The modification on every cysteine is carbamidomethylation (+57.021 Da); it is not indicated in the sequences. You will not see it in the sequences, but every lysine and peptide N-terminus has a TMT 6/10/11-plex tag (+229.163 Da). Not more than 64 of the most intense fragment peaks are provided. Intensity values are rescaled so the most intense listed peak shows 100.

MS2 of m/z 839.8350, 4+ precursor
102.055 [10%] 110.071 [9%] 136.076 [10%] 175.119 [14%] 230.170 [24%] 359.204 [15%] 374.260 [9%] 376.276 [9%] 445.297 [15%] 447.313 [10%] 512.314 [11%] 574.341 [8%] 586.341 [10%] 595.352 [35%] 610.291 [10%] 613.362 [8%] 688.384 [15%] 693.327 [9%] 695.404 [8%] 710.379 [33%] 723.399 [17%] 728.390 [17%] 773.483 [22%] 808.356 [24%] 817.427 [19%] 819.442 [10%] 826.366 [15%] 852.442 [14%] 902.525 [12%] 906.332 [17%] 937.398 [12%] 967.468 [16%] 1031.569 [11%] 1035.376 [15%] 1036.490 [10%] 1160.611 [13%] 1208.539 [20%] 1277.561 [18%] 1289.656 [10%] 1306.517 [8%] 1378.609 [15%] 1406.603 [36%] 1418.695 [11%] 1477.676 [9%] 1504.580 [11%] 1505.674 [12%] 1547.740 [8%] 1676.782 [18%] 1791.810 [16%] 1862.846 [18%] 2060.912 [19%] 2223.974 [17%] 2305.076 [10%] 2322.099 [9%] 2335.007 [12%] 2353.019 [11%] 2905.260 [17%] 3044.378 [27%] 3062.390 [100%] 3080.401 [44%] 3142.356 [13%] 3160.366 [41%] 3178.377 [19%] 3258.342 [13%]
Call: GRS[Phospho]T[Phospho]DEYS[Phospho]EADEEEEEEEGKPSR
Assignment confidence: 0.25
Lower-ranked matches: none found
Observed mass: 3355.311 Da
Fragment annotation:
175.12 y1
359.20 y3
773.48 y5
902.53 y6
1031.57 y7
1160.61 y8
1289.66 y9
1418.70 y10
1547.74 y11
1676.78 y12
1791.81 y13
1862.85 y14
610.29 b3
906.33 b5
1035.38 b6
2060.91 y16-H3PO4
2223.97 y17-H3PO4
2353.02 y18-H3PO4
512.31 b3-H3PO4
693.33 b4-H3PO4
808.36 b5-H3PO4
937.40 b6-H3PO4
102.06 immonium E
136.08 immonium Y
230.17 intact tag

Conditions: The sample was prepared from Homo sapiens. Recorded for this sample: strain: SPC2 induced pluripotent stem cell line; material: iPSC-derived alveolar epithelial type 2 cells; time: day 113 of differentiation; medium: CK+DCI medium, 3D Matrigel alveolospheres. Protein digestion was performed with trypsin. The instrument used was Q Exactive HF-X. The software merged each recognised isotope cluster into one peak at charge 1.